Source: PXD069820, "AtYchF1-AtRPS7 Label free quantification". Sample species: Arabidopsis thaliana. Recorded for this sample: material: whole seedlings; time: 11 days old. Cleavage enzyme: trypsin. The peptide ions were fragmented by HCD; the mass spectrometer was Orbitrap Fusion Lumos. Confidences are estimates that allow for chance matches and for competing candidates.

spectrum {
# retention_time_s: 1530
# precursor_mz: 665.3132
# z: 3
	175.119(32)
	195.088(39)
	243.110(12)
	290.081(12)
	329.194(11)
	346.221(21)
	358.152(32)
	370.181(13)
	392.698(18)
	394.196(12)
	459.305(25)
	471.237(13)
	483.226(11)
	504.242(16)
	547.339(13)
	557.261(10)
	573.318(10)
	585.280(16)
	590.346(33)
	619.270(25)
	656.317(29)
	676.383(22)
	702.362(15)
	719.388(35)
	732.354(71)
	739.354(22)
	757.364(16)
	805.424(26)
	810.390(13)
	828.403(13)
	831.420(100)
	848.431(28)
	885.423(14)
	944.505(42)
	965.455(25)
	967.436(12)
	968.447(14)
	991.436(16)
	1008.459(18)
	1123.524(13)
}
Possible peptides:
  GHYLNATAGTC[+57.0215]EEMIK[+43.0058]R - 0.45
  GHYLNATAGTC[+57.0215]EEMLK[+43.0058]R - 0.45
Matched peaks for the leading candidate: 175.119 [y(1)] | 346.221 [y(2)] | 459.305 [y(3)] | 590.346 [y(4)] | 719.388 [y(5)] | 848.431 [y(6)] | 1008.459 [y(7)] | 195.088 [b(2)] | 358.152 [b(3)] | 471.237 [b(4)] | 585.280 [b(5)] | 656.317 [b(6)] | 757.364 [b(7)] | 828.403 [b(8)] | 885.423 [b(9)] | 329.194 [y(2)-NH3] | 573.318 [y(4)-NH3] | 702.362 [y(5)-NH3] | 991.436 [y(7)-NH3] | 739.354 [b(7)-H2O] | 370.181 [b(7)-H2O++] | 810.390 [b(8)-H2O] | 290.081 [internal C[+57.0215]E]